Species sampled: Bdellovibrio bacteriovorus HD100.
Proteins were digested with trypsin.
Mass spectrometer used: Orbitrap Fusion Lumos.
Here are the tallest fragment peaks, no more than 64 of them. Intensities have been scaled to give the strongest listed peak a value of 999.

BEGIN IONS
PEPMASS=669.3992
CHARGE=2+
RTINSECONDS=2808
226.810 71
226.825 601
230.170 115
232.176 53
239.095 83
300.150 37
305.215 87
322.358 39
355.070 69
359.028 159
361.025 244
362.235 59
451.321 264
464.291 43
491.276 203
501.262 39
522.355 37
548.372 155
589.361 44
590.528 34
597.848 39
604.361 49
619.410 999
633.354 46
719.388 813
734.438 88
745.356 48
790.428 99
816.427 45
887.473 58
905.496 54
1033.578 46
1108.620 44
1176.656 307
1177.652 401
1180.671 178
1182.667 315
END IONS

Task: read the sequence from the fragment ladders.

Converting the precursor at m/z 669.3992 (2+) to neutral mass gives 1336.784 Da.

Start at 19.018 (water plus a proton) and follow the y series from the C-terminus:
y1 451.321: +432.303 = K(+304.21)
y2 522.355: +71.034 = A
y3 619.410: +97.055 = P
y4 734.438: +115.028 = D
Gap from the last y ion to MH+: 603.35 = tentatively L/I + W, after taking off the terminal +304.21, order unknown

We read the b series from the N-terminus, starting from a proton (1.007):
b1 362.235: +361.228 = G with the terminal +304.21
b2 491.276: +129.041 = E
b3 604.361: +113.085 = L/I
b4 719.388: +115.027 = D
b6 887.473: +168.085 = tentatively A + P, order unknown
The gap from the last b ion to the whole peptide (MH+, less water) is 432.31, which corresponds to K(+304.21)

The peptide assignment is [TMTpro]-GEIDPAK[TMTpro], for which the calculated mass is 1336.785 Da. The ladders do not distinguish L from I.

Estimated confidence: 99%
Peak labels:
451.321 y1
522.355 y2
619.410 y3
734.438 y4
362.235 b1
491.276 b2
604.361 b3
719.388 b4
887.473 b6
305.215 intact tag